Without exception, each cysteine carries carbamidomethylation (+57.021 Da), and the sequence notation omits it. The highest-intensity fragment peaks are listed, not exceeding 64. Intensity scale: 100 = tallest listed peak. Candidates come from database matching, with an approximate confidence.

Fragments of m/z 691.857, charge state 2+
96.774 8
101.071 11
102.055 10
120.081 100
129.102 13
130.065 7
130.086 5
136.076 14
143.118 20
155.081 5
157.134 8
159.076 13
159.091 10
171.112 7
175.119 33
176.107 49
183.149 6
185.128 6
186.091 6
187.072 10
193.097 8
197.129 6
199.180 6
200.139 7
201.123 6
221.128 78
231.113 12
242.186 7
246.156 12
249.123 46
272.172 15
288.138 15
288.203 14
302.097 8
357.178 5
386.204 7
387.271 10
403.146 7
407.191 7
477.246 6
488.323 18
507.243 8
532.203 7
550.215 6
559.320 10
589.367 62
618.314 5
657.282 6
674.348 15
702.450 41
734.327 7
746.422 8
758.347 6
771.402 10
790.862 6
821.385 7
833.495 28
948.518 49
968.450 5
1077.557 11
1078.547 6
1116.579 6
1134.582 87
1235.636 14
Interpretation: FTGEDMLTTVLR
ID confidence: very strong
Close rivals: none close
Calculated monoisotopic mass: 1381.6912 Da
Matched intensity: 66%
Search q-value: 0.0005
Measured neutral mass: 1381.699 Da
Order not shown by the fragments: none
Peaks accounted for: y1 = 175.119, y2 = 288.203, y3 = 387.271, y4 = 488.323, y5 = 589.367, y6 = 702.450, y7 = 833.495, y8 = 948.518, y9 = 1077.557, y10 = 1134.582, y11 = 1235.636, y11++ = 618.314, b2 = 249.123, b5 = 550.215, y10-H2O = 1116.579, b2-H2O = 231.113, b3-H2O = 288.138, b5-H2O = 532.203, a2 = 221.128, internal TG = 159.076, internal GE = 187.072, internal TV = 201.123, internal GED = 302.097, internal TGED = 403.146, E immonium = 102.055, F immonium = 120.081

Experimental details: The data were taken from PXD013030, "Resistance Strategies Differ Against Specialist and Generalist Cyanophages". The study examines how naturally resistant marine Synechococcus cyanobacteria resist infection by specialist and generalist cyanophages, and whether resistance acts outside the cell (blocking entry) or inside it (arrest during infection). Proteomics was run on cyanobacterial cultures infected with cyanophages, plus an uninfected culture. Experimental condition: organism: Synechococcus; treatment: cyanophage infection. Proteolytic enzyme: trypsin. The fragmentation method was HCD, and the measurements were made on Q Exactive.